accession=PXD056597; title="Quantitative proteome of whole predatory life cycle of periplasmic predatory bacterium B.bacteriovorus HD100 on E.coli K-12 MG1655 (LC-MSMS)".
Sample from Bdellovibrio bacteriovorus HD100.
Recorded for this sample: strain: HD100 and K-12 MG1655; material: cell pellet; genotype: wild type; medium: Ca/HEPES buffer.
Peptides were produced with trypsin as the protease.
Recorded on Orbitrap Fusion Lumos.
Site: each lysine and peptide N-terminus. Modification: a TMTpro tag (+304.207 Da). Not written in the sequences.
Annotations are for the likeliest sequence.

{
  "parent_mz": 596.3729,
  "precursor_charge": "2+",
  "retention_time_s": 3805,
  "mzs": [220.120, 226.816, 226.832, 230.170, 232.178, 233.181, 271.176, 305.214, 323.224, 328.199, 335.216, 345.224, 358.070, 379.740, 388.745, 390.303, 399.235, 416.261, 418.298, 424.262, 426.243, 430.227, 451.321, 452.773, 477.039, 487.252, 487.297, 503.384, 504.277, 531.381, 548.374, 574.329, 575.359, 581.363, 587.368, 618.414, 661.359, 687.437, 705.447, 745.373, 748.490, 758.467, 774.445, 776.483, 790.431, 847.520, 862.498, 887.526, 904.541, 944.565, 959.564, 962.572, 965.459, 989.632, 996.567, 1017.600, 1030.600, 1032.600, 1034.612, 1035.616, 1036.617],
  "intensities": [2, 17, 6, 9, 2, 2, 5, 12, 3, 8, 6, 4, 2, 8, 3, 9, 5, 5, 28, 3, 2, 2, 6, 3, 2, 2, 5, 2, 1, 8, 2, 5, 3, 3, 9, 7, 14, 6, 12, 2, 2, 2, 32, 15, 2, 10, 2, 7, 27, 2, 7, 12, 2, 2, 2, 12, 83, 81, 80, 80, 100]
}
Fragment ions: y3 at 345.22 | y4 at 416.26 | y5 at 487.30 | y6 at 574.33 | y7 at 661.36 | y8 at 774.45 | b1 at 418.30 | b2 at 531.38 | b3 at 618.41 | b4 at 705.45 | b5 at 776.48 | b6 at 847.52 | b7 at 904.54 | y2-NH3 at 271.18 | y3-NH3 at 328.20 | y4-NH3 at 399.24 | b4-H2O at 687.44 | b5-H2O at 758.47 | a1 at 390.30 | a2 at 503.38 | a5 at 748.49 | precursor-H2O 2+ at 587.37 | cleaved tag at 305.21
Putative peptide: LLSSAAGIR - confident, 99%
Modifications: only the fixed ones
Precursor error: +0.4 ppm
Share of listed intensity explained: 29%
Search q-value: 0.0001
Protein match: Geranyltranstransferase (yqiD, Q6MR95)
Position in protein: 150-158
Species: Bdellovibrio bacteriovorus
Precursor neutral mass: 1190.731 Da